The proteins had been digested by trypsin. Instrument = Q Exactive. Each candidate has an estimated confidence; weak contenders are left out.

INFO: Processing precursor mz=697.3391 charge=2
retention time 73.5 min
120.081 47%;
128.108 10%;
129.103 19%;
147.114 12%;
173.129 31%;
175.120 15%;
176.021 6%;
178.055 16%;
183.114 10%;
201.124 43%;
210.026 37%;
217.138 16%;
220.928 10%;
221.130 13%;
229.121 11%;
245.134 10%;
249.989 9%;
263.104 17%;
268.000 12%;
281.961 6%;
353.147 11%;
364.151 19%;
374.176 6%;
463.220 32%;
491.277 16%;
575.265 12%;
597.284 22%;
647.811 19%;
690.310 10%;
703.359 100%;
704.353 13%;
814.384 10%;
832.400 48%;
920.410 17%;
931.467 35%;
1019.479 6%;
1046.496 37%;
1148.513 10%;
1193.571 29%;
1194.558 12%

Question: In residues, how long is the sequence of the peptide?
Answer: The peptide has 12 residues.

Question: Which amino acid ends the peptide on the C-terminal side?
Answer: Lysine, symbol K.

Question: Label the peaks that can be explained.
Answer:
y1	147.114
y4	491.277
y6	703.359
y7	832.400
y8	931.467
y9	1046.496
y10	1193.571
y10 2+	597.284
y11 2+	647.811
b2	201.124
b4	463.220
y1-H2O	129.103
y7-H2O	814.384
b2-H2O	183.114
a2	173.129
internal VE	229.121
internal FD	263.104
internal TFD	364.151
imm F	120.081

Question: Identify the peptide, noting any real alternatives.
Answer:
1) VTFDVEPDRMGK [0.90]

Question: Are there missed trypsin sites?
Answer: Missed after R9; count 1.

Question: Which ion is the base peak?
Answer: m/z 703.359 is y6: the last 6 residues (PDRMGK), charge 1+.

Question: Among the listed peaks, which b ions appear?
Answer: b2 and b4.

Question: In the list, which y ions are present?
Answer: y1, y4, y6, y7, y8, y9, y10 and y11.